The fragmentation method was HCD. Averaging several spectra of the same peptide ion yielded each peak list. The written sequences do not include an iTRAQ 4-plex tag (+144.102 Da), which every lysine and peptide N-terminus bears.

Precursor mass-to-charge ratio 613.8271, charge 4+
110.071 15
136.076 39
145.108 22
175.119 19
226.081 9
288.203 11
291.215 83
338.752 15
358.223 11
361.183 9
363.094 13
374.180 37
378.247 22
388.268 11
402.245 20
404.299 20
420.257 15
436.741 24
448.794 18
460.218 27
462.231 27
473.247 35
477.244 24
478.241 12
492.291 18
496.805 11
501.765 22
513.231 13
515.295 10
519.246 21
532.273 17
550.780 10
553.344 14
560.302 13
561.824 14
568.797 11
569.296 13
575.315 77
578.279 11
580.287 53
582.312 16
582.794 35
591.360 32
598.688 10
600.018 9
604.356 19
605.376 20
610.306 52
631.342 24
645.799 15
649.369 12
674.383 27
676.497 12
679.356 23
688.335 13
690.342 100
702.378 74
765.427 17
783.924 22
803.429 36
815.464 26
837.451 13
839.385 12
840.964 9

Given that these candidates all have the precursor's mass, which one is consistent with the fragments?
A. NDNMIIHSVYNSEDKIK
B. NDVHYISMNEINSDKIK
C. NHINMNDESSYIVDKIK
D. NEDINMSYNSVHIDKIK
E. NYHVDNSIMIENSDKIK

B
b and y ions matched in the spectrum: 5 for A, 10 for B, 4 for C, 4 for D and 5 for E.

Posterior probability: 99%
Fragment annotation: 110.071 imm H, 136.076 imm Y, 145.108 tag ion, 291.215 y1+, 338.752 y3++, 374.180 b2+, 404.299 y2+, 473.247 b3+, 478.241 b7-H2O++, 496.805 y6++, 553.344 y7++, 582.312 a4+, 610.306 b4+, 676.497 y3+, 783.924 y11++